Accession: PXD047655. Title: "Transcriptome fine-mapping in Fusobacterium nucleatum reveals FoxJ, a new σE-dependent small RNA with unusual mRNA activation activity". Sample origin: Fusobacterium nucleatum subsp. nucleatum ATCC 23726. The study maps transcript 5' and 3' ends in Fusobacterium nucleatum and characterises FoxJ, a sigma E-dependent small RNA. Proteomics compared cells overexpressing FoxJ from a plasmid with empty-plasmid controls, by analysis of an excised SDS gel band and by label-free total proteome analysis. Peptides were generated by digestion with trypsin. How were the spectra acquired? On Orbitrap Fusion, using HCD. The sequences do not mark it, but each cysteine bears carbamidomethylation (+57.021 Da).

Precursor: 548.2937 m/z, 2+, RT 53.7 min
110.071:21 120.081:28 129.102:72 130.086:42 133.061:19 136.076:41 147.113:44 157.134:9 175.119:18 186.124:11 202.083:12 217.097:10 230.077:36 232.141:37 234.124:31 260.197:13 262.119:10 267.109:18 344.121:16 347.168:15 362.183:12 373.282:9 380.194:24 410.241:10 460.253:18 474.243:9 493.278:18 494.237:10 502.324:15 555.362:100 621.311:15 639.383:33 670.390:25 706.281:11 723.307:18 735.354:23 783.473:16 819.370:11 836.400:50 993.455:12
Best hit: NDNIHELIK (0.99)
Chemical formula: C47H78N14O16 | Theoretical neutral mass: 1094.5720 Da | Explained intensity: 44% | Cleavages seen: 7 of 8 | Species: Fusobacterium nucleatum | Measured neutral mass: 1094.573 Da | Stretches of unproven order: N1-D2
Explained peaks:
110.071 21 imm H
120.081 28 ?
129.102 72 y1-H2O
130.086 42 y1-NH3
133.061 19 ?
136.076 41 ?
147.113 44 y1
157.134 9 ?
175.119 18 ?
186.124 11 ?
202.083 12 a2
217.097 10 ?
230.077 36 b2
232.141 37 ?
234.124 31 ?
260.197 13 y2
262.119 10 ?
267.109 18 ?
344.121 16 b3
347.168 15 ?
362.183 12 internal IHE-H2O
373.282 9 y3
380.194 24 internal IHE
410.241 10 ?
460.253 18 ?
474.243 9 ?
493.278 18 internal IHEL
494.237 10 internal NIHE
502.324 15 y4
555.362 100 ?
621.311 15 ?
639.383 33 y5
670.390 25 ?
706.281 11 b6-NH3
723.307 18 b6
735.354 23 ?
783.473 16 ?
819.370 11 b7-NH3
836.400 50 ?
993.455 12 ?
Another precursor seems to contribute: NFTNFNNAR (2+, m/z 549.26): y1 175.119, b2 262.119, y4 474.243, y5 621.311, y6 735.354, y7 836.400